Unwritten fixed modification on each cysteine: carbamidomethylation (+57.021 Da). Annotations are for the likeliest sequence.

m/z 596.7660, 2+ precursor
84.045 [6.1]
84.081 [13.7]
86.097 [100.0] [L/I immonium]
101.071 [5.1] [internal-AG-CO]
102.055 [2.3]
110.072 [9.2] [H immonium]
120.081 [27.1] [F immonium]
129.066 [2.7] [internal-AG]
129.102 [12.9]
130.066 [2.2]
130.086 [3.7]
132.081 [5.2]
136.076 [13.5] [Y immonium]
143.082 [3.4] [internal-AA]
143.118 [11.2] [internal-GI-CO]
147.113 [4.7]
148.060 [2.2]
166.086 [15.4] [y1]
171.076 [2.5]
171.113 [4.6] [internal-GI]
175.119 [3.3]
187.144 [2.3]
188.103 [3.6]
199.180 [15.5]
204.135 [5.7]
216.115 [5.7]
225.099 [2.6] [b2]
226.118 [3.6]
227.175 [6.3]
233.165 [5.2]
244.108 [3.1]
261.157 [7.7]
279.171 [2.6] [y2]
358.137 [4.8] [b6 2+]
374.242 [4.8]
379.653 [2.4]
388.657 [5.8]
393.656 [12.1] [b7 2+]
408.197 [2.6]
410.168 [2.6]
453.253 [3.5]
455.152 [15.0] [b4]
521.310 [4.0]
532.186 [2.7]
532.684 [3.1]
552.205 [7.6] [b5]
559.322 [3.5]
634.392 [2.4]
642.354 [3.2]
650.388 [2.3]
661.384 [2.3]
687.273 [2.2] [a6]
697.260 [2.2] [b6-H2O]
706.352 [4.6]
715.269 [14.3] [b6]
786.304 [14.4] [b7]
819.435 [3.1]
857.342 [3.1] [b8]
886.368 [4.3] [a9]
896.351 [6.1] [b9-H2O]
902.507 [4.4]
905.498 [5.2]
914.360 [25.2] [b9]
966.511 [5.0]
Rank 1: HSDDPYAAGIF
Probability correct: 0.99
Mods: none
Formula: C54H73N13O18
Calculated monoisotopic mass: 1191.5197 Da
Bonds covered: 8 of 10
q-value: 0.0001
Organism: Aedes aegypti
Order not shown by the fragments: H1-S2

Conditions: Species in the dataset: Aedes aegypti and Dengue virus. Proteins were digested with trypsin.